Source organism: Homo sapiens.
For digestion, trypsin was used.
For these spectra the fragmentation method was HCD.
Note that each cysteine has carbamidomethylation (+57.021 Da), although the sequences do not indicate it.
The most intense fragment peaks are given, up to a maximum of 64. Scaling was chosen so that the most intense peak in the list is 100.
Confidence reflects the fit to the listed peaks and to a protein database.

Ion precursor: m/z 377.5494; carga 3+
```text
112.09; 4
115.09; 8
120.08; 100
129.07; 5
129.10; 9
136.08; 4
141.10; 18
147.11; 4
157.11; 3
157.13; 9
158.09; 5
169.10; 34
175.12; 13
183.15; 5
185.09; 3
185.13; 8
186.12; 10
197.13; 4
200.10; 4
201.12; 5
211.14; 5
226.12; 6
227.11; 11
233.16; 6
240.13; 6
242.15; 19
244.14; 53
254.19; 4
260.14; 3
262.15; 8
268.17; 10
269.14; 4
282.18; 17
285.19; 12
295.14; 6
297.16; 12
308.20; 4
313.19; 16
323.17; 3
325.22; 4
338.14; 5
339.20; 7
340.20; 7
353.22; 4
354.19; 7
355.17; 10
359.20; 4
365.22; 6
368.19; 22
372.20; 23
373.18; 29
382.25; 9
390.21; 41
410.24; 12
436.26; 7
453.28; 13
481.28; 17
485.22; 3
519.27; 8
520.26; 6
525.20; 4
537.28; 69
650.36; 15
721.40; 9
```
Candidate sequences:
* IAGAPALFQSR	confident, 99%
Modifications: none
Molecular formula: C51H83N15O14
Calculated mass: 1129.6244 Da
Explained intensity: 76%
Bonds covered: 9 of 10
Organism: Homo sapiens
Neutral mass: 1129.626 Da
Residues the ladder does not order: I1-A2
Matched peaks: [(175.12, "y1"), (262.15, "y2"), (390.21, "y3"), (537.28, "y4"), (269.14, "y4++"), (650.36, "y5"), (721.40, "y6"), (185.13, "b2"), (242.15, "b3"), (313.19, "b4"), (410.24, "b5"), (481.28, "b6"), (157.11, "y1-H2O"), (158.09, "y1-NH3"), (244.14, "y2-H2O"), (372.20, "y3-H2O"), (373.18, "y3-NH3"), (519.27, "y4-H2O"), (260.14, "y4-H2O++"), (157.13, "a2"), (285.19, "a4"), (382.25, "a5"), (453.28, "a6"), (129.07, "internal AG"), (141.10, "internal AP-CO"), (169.10, "internal AP"), (200.10, "internal AGA"), (226.12, "internal GAP"), (240.13, "internal APA"), (282.18, "internal PAL"), (297.16, "internal AGAP"), (353.22, "internal APAL"), (112.09, "immonium R-NH3"), (120.08, "immonium F")]